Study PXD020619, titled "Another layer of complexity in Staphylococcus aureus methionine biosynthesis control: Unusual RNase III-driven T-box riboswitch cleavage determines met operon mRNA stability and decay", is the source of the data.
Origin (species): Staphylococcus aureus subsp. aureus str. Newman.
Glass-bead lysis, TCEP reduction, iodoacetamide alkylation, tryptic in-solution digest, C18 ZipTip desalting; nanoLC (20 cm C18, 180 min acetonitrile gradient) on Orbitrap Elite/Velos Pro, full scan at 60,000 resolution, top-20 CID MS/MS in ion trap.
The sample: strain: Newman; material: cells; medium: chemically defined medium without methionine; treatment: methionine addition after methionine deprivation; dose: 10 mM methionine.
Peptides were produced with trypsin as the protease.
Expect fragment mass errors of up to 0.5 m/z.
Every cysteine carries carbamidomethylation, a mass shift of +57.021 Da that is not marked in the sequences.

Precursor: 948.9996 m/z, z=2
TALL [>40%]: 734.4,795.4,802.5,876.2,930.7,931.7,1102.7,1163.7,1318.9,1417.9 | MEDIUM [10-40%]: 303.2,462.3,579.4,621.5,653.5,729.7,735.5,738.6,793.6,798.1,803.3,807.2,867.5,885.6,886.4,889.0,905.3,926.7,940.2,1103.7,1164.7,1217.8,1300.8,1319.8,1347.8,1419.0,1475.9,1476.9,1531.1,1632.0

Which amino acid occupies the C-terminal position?
Lysine (K)

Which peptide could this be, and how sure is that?
1. GAHTIVTDRPDLAQQFK - 0.99

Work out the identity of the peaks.
462.3 b5-18, 579.4 b6, 621.5 y5, 734.4 y6, 735.5 y6 isotope, 738.6 b14^2, 795.4 b8, 802.5 b15^2, 876.2 b16^2 or y15-18^2, 940.2 precursor-18^2, 1102.7 y9, 1103.7 y9 isotope, 1163.7 b11, 1164.7 b11 isotope, 1217.8 y10, 1300.8 y11-18, 1318.9 y11, 1319.8 y11 isotope, 1347.8 b13, 1417.9 y12, 1419.0 y12 isotope, 1475.9 b14, 1476.9 b14 isotope, 1531.1 y13, 1632.0 y14

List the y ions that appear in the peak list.
y5, y6, y9, y10, y11, y12, y13 and y14.

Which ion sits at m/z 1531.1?
It is y13 at m/z 1531.1: the last 13 residues (IVTDRPDLAQQFK), charge 1+.

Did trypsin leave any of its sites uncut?
There are none.